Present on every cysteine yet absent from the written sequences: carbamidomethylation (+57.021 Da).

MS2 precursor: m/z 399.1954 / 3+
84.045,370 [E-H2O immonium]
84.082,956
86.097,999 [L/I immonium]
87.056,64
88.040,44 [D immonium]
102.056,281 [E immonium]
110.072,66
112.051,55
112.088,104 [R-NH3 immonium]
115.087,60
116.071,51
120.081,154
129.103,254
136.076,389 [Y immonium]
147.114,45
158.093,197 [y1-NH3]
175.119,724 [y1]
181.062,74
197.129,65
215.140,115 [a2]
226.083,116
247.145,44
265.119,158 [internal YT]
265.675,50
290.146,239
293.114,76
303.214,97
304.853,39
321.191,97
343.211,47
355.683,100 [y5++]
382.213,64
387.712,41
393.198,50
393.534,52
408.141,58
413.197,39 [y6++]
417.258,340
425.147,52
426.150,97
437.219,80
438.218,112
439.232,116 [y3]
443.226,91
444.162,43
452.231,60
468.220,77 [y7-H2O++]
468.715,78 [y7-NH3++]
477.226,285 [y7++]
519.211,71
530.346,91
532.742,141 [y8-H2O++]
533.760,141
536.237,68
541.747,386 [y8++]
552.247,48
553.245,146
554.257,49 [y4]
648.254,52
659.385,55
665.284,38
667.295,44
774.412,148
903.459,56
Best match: LEQDRDYTR [firm]
Modified residues: none; Chemical formula: C49H78N16O19; Monoisotopic mass: 1194.5629 Da; Share of listed intensity explained: 49%; Cleavages seen: 7 of 8; Organism: Homo sapiens; Observed mass: 1194.564 Da; Residues whose order the peaks leave open: Y7-T8
Likely co-fragmented peptide: KYEDEINKR [z=3] - y2 303.21, y3 417.26, y4 530.35, b4 536.24, y5 659.39, y6 774.41, y7 903.46

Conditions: Origin (species): Homo sapiens. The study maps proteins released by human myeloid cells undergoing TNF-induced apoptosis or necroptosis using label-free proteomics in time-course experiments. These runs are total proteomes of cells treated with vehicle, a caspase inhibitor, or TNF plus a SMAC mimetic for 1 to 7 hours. Experimental condition: time: 7 h; method: label-free. The peptides result from digestion with trypsin. Fragmentation by HCD.